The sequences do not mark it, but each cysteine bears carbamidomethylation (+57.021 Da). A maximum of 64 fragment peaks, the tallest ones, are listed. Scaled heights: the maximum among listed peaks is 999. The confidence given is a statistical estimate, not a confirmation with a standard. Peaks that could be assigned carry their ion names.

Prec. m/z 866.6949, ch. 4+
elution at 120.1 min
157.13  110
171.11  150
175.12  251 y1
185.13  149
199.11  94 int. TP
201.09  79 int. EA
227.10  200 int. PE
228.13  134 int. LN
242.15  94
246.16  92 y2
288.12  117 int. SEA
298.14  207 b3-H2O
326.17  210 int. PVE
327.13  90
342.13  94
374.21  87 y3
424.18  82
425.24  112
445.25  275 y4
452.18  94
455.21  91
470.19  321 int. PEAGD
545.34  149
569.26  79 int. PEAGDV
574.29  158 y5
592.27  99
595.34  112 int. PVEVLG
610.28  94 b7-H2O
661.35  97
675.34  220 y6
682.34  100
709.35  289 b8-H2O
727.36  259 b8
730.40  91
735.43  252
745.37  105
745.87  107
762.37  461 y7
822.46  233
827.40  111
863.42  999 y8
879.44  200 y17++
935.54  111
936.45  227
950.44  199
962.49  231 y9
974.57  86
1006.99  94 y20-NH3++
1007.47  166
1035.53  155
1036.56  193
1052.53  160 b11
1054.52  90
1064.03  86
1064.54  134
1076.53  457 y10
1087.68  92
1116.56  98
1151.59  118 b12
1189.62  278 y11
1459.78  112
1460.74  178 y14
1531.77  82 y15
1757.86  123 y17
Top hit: VSEAGPSVPVEVLGLNGTPEAGDVLNVTSTEAQAR (0.99)
Theoretical neutral mass: 3462.7478 Da | Backbone bonds with an ion: 17 of 34 | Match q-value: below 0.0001 | Protein: Translation initiation factor IF-2 (infB, Q5LWL4) | Organism: Ruegeria pomeroyi | Residues whose order the peaks leave open: V1-V8, P9-E11, L13-T18, P19-E20, G22-V24
Looks chimeric with: AVALGAQHILLGDAEIVAAGGQENMTLSPHAAALR (4+), giving b2 171.11, b3 242.15, y7 735.43, y8 822.46, y9 935.54, b10 974.57, b15 1459.78

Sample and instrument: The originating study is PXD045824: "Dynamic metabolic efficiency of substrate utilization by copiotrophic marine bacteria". Species in the dataset: Alteromonas macleodii and Ruegeria pomeroyi DSS-3. Sample conditions: strain: DSS-3; material: cells; medium: acetate. The peptides come from proteins digested with trypsin. Note that the instrument was Orbitrap Fusion.